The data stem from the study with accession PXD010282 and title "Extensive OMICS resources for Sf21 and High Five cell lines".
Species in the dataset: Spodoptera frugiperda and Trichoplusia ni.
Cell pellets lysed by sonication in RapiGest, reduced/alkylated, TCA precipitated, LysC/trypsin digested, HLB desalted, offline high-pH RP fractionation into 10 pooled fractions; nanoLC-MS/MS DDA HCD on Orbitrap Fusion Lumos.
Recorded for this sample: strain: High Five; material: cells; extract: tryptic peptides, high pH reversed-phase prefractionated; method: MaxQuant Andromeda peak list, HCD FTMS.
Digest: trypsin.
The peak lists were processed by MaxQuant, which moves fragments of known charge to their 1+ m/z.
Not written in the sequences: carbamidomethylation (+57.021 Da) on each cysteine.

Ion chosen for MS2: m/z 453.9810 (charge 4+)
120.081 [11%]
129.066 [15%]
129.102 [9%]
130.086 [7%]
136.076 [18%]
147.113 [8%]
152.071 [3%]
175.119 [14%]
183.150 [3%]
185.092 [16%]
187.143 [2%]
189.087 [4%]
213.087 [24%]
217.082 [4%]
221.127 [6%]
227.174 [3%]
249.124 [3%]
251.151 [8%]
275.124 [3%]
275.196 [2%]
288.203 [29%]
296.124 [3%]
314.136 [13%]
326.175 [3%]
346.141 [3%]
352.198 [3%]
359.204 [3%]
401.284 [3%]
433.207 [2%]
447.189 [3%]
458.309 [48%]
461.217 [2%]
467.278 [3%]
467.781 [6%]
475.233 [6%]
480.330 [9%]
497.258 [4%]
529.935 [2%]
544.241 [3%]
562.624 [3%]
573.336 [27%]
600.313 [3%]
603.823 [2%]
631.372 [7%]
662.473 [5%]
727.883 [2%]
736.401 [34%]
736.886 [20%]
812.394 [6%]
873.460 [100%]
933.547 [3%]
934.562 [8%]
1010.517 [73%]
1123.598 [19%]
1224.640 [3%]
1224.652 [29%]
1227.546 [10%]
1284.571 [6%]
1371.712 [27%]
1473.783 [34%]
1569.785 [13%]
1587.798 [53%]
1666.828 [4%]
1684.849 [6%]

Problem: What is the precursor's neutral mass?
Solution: Evaluating 4 × (m/z − 1.00728) gives 1811.895 Da.

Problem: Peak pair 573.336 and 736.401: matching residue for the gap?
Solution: gap=163.065; residue=tyrosine (Y); residue mass=163.063

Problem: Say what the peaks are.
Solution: 873.460 y7, 1010.517 y8, 1587.798 y13, 458.309 y4, 736.401 y6, 288.203 y2, 1224.652 y10, 1371.712 y11, 573.336 y5, 213.087 int PD, 736.886 y12^2, 1123.598 y9, 136.076 Imm-Y, 185.092 int PD-CO, 129.066 b2, 175.119 y1, 314.136 int PDT, 1569.785 y13-H2O, 120.081 Imm-F, 251.151 int LH, 1684.849 y14, 221.127 int TF-CO, 1666.828 y14-H2O, 217.082 int DT, 189.087 int DT-CO, 401.284 y3, 296.124 int PDT-H2O, 275.124 int HH, 249.124 int TF, 352.198 int TLH, 227.174 int LI, 529.935 y13^3, 727.883 y12-H2O^2, 603.823 y10-H2O^2

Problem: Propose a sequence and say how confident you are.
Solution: GAPDTFTLHHYN(deam)GLIR
ID confidence: 0.90
Could also be: GAPDTFTLHHYN(deam)GLLR (prob. 0.10)
Mass alone cannot separate the I and L versions.